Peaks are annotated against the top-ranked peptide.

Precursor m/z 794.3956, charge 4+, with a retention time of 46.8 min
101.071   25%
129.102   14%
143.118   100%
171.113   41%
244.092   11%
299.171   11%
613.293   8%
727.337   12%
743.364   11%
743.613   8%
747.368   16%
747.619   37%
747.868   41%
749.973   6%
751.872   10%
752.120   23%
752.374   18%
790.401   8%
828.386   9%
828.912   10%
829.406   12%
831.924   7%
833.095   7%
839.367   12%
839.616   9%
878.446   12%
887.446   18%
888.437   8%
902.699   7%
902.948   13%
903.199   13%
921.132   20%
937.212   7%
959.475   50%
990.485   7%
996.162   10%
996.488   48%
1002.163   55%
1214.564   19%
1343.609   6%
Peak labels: 143.12 -> a2, 1002.16 -> y27+++, 959.48 -> y26+++, 171.11 -> b2, 101.07 -> imm(Q), 752.12 -> y27++++ isotope, 921.13 -> y25+++, 1214.56 -> y11, 887.45 -> y24+++, 752.37 -> y27++++ 2nd isotope, 878.45 -> y16++, 727.34 -> y6, 829.41 -> y15++ isotope, 299.17 -> b3, 244.09 -> int. QD, 751.87 -> y27++++, 828.91 -> y15++, 828.39 -> y7, 613.29 -> y5, 833.10 -> y23+++, 1343.61 -> y12
Assignment: AVQDTYENAKEAVVGKKEPSTTTNSYSTR
Match confidence: 90%
PTMs: none; Chemical formula: C134H216N38O51; Monoisotopic mass: 3173.5477 Da; Error: +1.8 ppm; Explained intensity: 63%; Cleavages seen: 12 of 28; Neutral mass: 3173.553 Da

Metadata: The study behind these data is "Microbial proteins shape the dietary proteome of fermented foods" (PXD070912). Sample conditions: material: tempeh; extract: SDS lysate, S-Trap tryptic peptides. The proteins had been digested by trypsin. The fragmentation method was HCD, and the measurements were made on Orbitrap Exploris 480.